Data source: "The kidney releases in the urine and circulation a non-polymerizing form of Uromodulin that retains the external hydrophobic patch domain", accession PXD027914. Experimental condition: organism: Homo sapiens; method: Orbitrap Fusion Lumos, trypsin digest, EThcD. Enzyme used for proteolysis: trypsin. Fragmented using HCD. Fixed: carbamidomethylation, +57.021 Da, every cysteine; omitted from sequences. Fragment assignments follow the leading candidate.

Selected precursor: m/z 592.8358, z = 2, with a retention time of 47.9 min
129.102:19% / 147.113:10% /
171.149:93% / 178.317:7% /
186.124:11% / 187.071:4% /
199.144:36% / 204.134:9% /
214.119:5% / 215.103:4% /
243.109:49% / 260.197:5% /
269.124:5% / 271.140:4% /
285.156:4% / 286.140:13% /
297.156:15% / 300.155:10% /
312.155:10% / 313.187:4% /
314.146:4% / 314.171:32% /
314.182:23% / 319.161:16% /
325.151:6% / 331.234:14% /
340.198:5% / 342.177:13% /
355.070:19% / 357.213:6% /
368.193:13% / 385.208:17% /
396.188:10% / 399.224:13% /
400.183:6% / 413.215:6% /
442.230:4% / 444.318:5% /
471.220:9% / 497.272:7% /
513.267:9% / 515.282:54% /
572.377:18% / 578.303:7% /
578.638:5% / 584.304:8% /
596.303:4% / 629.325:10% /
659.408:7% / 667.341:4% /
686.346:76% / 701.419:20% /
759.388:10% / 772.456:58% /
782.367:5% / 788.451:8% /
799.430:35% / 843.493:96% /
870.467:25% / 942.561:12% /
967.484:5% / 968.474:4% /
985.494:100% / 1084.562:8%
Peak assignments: 147.113 y1, 260.197 y2, 331.234 y3, 444.318 y4, 572.377 y6, 701.419 y7, 772.456 y8, 843.493 y9, 942.561 y10, 243.109 b3, 342.177 b4, 413.215 b5, 129.102 y1-H2O, 325.151 b4-NH3, 396.188 b5-NH3, 314.182 a4, 271.140 int GNV, 285.156 int NVA, 313.187 int GAIA
Leading candidate: AGNVAAEGAIAIK, uncertain; alternatively AGNVAAEGAIALK, uncertain
Observed mass: 1183.657 Da
Probably mixed in: VVDALGNPVDGK, 2+, precursor 592.32. Ions: 199.144 b2, 204.134 y2, 314.171 b3, 319.161 y3, 385.208 b4, 515.282 y5, 629.325 y6, 686.346 y7, 799.430 y8, 870.467 y9, 985.494 y10, 1084.562 y11